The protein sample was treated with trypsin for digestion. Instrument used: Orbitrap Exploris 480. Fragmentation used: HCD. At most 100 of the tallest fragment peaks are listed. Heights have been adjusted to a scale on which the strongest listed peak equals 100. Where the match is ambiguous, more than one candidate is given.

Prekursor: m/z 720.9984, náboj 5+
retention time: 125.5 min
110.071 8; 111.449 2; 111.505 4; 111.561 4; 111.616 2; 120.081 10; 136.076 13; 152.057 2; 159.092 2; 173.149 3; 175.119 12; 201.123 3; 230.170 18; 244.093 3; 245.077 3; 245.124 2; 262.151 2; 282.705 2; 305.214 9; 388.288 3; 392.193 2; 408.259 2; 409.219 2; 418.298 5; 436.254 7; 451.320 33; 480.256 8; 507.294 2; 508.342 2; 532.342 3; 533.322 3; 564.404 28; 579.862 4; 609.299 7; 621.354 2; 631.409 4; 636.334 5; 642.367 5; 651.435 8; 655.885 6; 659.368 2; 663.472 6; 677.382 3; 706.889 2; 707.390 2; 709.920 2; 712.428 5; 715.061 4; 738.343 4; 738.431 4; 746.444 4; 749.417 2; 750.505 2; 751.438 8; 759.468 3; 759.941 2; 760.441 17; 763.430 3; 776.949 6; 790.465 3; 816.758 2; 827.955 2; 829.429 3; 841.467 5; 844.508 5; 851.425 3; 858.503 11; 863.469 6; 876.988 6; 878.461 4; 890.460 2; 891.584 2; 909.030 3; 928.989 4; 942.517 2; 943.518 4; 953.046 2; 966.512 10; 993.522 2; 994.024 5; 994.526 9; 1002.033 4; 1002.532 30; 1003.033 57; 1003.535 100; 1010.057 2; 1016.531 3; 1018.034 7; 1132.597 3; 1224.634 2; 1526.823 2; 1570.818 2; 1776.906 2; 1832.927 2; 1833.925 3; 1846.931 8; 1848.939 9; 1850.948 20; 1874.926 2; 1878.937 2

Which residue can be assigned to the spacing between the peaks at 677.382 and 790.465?
Measured gap 113.083 versus residue mass 113.084: a match to leucine or isoleucine (L/I).

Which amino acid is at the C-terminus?
Residue: lysine (K).

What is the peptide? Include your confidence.
(+304.21)-IDGSLVIRPYTPVTSDEDQGYVDLVIK(+304.21) 99%

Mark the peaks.
immonium Y at 136.08 | y2^2+ at 282.71 | cleaved tag at 305.21 | b1 at 418.30 | y1 at 451.32 | b2 at 533.32 | y2 at 564.40 | b8^2+ at 579.86 | b4-H2O at 659.37 | y3 at 663.47 | b4 at 677.38 | b10^2+ at 709.92 | b11-H2O^2+ at 751.44 | b11^2+ at 760.44 | b5 at 790.47 | b13^2+ at 858.50 | y5 at 891.58 | b14^2+ at 909.03 | b16^2+ at 1010.06 | b20^2+ at 1224.63
Probable co-eluting peptide: (+304.21)-MAELEK(+304.21)LEEAFSR/3 at m/z 721.07, with y1 at 175.12 | y2 at 262.15 | y3 at 409.22 | y4 at 480.26 | b2 at 507.29 | y5 at 609.30 | b3 at 636.33 | y6 at 738.34 | b4 at 749.42 | y7 at 851.43 | b5 at 878.46